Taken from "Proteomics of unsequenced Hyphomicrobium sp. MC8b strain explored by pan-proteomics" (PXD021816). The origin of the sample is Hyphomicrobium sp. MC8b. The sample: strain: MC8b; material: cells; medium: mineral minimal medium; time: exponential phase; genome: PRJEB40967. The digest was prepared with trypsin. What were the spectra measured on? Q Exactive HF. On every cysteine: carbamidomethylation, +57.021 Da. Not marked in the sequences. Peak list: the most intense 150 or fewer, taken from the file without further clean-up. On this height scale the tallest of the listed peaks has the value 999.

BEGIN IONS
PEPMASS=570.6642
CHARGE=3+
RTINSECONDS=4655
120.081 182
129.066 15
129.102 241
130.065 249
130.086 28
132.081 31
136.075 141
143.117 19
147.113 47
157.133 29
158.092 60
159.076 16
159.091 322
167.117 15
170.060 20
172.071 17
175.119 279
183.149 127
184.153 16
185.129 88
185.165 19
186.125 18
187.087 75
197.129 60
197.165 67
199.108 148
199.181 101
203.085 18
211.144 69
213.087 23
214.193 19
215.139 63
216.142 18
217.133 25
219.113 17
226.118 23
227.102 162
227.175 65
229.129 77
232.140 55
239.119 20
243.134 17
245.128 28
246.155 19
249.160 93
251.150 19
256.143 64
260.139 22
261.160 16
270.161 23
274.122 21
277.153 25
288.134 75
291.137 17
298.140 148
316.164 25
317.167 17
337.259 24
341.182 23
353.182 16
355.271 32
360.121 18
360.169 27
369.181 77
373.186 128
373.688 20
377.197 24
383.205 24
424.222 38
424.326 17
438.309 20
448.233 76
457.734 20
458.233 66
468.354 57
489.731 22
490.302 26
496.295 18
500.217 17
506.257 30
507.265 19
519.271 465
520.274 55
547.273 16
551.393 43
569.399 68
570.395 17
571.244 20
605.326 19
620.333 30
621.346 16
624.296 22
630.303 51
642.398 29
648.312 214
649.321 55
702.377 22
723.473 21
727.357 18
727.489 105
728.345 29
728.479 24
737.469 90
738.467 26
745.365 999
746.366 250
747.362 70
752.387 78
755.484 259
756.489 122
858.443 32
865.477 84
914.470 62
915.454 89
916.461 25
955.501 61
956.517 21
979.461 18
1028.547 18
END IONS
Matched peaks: 175.119 [y1], 246.155 [y2], 377.197 [y3], 448.233 [y4], 519.271 [y5], 260.139 [y5++], 648.312 [y6], 745.365 [y7], 373.186 [y7++], 858.443 [y8], 955.501 [y9], 355.271 [b3], 468.354 [b4], 755.484 [b6], 158.092 [y1-NH3], 229.129 [y2-NH3], 360.169 [y3-NH3], 630.303 [y6-H2O], 727.357 [y7-H2O], 728.345 [y7-NH3], 337.259 [b3-H2O], 551.393 [b5-H2O], 737.469 [b6-H2O], 214.193 [a2], 727.489 [a6], 183.149 [internal PL-CO], 197.129 [internal IT-H2O], 199.108 [internal PE-CO], 199.181 [internal IL-CO], 203.085 [internal AM], 211.144 [internal PL], 215.139 [internal IT], 227.102 [internal PE], 227.175 [internal IL], 274.122 [internal AAM], 288.134 [internal TW], 298.140 [internal PEA], 500.217 [internal PEAAM], 159.091 [immonium W], 184.153 [internal PL-CO iso1], 216.142 [internal IT iso1], 373.688 [y7++ iso1], 520.274 [y5 iso1], 649.321 [y6 iso1], 738.467 [b6-H2O iso1], 746.366 [y7 iso1], 756.489 [b6 iso1]
Match: KILITWPLPEAAMAR
Confidence: almost certain
Alternatives: none
Mods: none
Precursor mass error: +0.5 ppm
Matched intensity: 63%
Backbone bonds with an ion: 11 of 14
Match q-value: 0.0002
Observed mass: 1708.971 Da